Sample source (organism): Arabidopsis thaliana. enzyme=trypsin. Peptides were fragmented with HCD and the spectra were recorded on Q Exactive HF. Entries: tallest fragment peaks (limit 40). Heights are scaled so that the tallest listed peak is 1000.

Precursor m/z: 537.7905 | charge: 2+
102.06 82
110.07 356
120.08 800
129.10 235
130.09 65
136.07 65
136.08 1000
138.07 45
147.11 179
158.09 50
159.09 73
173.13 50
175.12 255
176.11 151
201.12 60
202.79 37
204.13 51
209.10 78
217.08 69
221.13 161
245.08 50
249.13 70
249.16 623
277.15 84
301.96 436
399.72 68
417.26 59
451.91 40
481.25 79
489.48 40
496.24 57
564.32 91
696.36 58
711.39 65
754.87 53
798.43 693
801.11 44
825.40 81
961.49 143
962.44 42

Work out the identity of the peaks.
immonium F at 120.08; immonium Y at 136.08; y1-NH3+ at 158.09; y1+ at 175.12; a2+ at 249.16; b2+ at 277.15; y6++ at 399.72; y3+ at 417.26; y7++ at 481.25; y4+ at 564.32; y5+ at 711.39; y6+ at 798.43; y7+ at 961.49

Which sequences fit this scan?
LYSFFNKR
Probability correct: 99%

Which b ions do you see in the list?
b2.

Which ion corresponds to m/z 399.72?
The ion y6++ gives the peak at m/z 399.72; it corresponds to the last 6 residues (SFFNKR), charge 2+.